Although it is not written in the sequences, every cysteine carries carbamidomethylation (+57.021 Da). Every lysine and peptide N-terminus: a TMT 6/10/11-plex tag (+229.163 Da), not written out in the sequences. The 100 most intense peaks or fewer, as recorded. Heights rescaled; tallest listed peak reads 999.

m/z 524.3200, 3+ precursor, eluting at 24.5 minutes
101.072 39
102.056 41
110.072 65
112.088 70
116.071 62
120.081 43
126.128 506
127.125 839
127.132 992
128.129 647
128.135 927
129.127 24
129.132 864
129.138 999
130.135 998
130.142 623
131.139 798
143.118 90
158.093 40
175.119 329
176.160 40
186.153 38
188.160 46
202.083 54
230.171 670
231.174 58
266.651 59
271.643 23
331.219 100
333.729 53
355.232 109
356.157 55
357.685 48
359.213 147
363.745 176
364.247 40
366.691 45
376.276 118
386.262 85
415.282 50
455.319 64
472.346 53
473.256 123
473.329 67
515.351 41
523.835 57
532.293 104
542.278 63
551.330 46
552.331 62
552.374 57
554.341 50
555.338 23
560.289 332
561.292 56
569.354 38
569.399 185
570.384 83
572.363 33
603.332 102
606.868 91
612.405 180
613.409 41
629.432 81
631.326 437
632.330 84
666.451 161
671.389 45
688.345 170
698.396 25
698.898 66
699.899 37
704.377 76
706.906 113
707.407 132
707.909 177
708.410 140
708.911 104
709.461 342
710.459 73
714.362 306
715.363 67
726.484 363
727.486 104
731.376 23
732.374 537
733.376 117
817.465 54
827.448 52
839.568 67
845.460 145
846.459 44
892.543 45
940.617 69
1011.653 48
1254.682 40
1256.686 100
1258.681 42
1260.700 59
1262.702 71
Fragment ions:
175.12: y1 +R
629.43: y3 +PK
726.48: y4 +P
363.75: y4^2
839.57: y5 +L
940.62: y6 +T
1011.65: y7 +A
606.87: y9^2 +NS
359.21: b1 +E
473.26: b2 +N
560.29: b3 +S
631.33: b4 +A
732.37: b5 +T
845.46: b6 +L
158.09: y1-NH3
515.35: y2-NH3
612.41: y3-NH3
709.46: y4-NH3
355.23: y4-NH3^2
542.28: b3-H2O
714.36: b5-H2O
827.45: b6-H2O
331.22: a1
532.29: a3
603.33: a4
704.38: a5
817.47: a6
202.08: internal NS
455.32: internal PK
552.37: internal PPK
102.06: E immonium
112.09: R-NH3 immonium
230.17: whole tag
126.13: reporter ion
127.13: reporter ion
127.13: reporter ion
128.13: reporter ion
128.14: reporter ion
129.13: reporter ion
129.13: reporter ion
129.14: reporter ion
130.14: reporter ion
130.14: reporter ion
131.14: reporter ion
231.17: whole tag 13C
364.25: y4^2 13C
561.29: b3 13C
613.41: y3-NH3 13C
632.33: b4 13C
710.46: y4-NH3 13C
715.36: b5-H2O 13C
727.49: y4 13C
733.38: b5 13C
846.46: b6 13C
Proposed peptide: ENSATLPPKR
Match confidence: 99%
Modifications: only the fixed ones
Precursor mass error: +8.7 ppm
Cleavages seen: 8 of 9
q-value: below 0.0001
Protein: Nascent polypeptide-associated complex subunit alpha, muscle-specific form (Naca, P70670)
Organism: Mus musculus
Neutral mass: 1569.938 Da
Order not shown by the fragments: P8-K9

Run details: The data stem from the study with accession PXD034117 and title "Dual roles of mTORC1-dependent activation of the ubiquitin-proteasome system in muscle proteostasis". Taxon: Mus musculus. Proteins were subjected to digestion with trypsin. Run on Q Exactive HF.